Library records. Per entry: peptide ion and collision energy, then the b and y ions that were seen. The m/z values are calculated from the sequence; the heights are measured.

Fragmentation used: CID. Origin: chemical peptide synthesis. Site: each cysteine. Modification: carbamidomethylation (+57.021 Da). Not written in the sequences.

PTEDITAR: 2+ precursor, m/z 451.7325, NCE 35
m/z 175.1190, rel_int 11, annotation y1
m/z 199.1077, rel_int 10, annotation b2
m/z 230.6475, rel_int 8, annotation y4(2+)
m/z 246.1561, rel_int 3, annotation y2
m/z 328.1503, rel_int 3, annotation b3
m/z 347.2037, rel_int 12, annotation y3
m/z 352.6823, rel_int 3, annotation y6(2+)
m/z 403.2061, rel_int 26, annotation y7(2+)
m/z 443.1772, rel_int 100, annotation b4
m/z 460.2878, rel_int 7, annotation y4
m/z 556.2613, rel_int 6, annotation b5
m/z 575.3148, rel_int 11, annotation y5
m/z 657.3090, rel_int 7, annotation b6
m/z 704.3574, rel_int 10, annotation y6
m/z 728.3461, rel_int 2, annotation b7
m/z 805.4050, rel_int 4, annotation y7

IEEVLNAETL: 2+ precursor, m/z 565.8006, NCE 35
m/z 233.1496, rel_int 22, annotation y2
m/z 243.1339, rel_int 7, annotation b2
m/z 362.1922, rel_int 12, annotation y3
m/z 372.1765, rel_int 9, annotation b3
m/z 433.2293, rel_int 46, annotation y4
m/z 471.2449, rel_int 29, annotation b4
m/z 547.2722, rel_int 100, annotation y5
m/z 584.3290, rel_int 50, annotation b5
m/z 660.3563, rel_int 26, annotation y6
m/z 698.3719, rel_int 84, annotation b6
m/z 759.4247, rel_int 9, annotation y7
m/z 769.4091, rel_int 22, annotation b7
m/z 888.4673, rel_int 3, annotation y8
m/z 898.4517, rel_int 28, annotation b8
m/z 999.4993, rel_int 26, annotation b9

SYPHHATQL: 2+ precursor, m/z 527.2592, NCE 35
m/z 243.1108, rel_int 4, annotation b4(2+)
m/z 251.1026, rel_int 10, annotation b2
m/z 260.1605, rel_int 3, annotation y2
m/z 348.1554, rel_int 2, annotation b3
m/z 361.2082, rel_int 3, annotation y3
m/z 402.2116, rel_int 100, annotation y7(2+)
m/z 432.2453, rel_int 1, annotation y4
m/z 461.7119, rel_int 52, annotation b8(2+)
m/z 483.7432, rel_int 4, annotation y8(2+)
m/z 485.2143, rel_int 4, annotation b4
m/z 569.3042, rel_int 4, annotation y5
m/z 622.2732, rel_int 2, annotation b5
m/z 693.3104, rel_int 4, annotation b6
m/z 706.3631, rel_int 2, annotation y6
m/z 794.3580, rel_int 9, annotation b7
m/z 803.4158, rel_int 40, annotation y7
m/z 922.4166, rel_int 1, annotation b8